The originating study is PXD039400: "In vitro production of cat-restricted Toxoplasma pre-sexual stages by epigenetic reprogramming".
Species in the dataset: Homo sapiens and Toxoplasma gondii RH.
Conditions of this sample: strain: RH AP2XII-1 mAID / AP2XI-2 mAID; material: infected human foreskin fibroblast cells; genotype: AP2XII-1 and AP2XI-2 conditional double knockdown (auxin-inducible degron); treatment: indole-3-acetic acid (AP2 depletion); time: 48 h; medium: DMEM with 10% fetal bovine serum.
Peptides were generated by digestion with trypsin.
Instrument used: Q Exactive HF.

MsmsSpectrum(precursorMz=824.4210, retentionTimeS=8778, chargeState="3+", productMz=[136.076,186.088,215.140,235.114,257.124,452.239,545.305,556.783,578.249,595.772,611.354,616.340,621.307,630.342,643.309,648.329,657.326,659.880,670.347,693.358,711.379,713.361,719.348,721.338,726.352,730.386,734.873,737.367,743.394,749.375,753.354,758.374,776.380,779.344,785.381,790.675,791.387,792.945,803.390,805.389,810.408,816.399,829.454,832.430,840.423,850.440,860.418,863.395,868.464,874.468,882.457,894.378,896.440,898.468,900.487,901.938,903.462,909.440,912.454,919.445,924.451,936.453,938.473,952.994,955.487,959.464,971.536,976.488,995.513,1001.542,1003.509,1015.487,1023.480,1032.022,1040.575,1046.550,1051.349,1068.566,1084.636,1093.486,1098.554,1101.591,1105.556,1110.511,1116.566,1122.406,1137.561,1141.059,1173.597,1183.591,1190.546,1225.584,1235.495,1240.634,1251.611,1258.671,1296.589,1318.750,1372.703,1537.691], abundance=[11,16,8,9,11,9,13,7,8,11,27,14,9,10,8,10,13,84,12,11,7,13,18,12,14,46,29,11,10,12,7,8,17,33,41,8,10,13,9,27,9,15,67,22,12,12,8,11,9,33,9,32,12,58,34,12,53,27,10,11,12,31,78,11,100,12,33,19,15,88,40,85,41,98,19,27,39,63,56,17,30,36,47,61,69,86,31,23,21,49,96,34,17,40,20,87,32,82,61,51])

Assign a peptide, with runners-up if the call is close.
RELEEQLGIDTADTAVNAAEVAR
Confidence: near certain
Other candidates: none found

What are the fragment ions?
257.124 -> internal-NAA; 545.305 -> y5; 616.340 -> y6; 657.326 -> b5; 713.361 -> y7-NH3; 730.386 -> y7; 785.381 -> b6; 829.454 -> y8; 898.468 -> b7; 900.487 -> y9; 919.445 -> b17-H2O^2; 938.473 -> b8-NH3; 955.487 -> b8; 1001.542 -> y10; 1040.575 -> a9; 1068.566 -> b9; 1098.554 -> y11-H2O; 1116.566 -> y11; 1183.591 -> b10

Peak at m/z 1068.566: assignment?
m/z 1068.566 is labelled b9, which refers to the first 9 residues (RELEEQLGI), charge 1+.

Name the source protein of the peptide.
Putative transmembrane protein (BN1205_038860, B9PXW3, Toxoplasma gondii), residues 148 to 170.

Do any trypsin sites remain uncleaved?
Number missed: 1, directly after R1.

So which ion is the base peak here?
The peak at m/z 955.487 is assigned to b8, which represents the first 8 residues (RELEEQLG), charge 1+.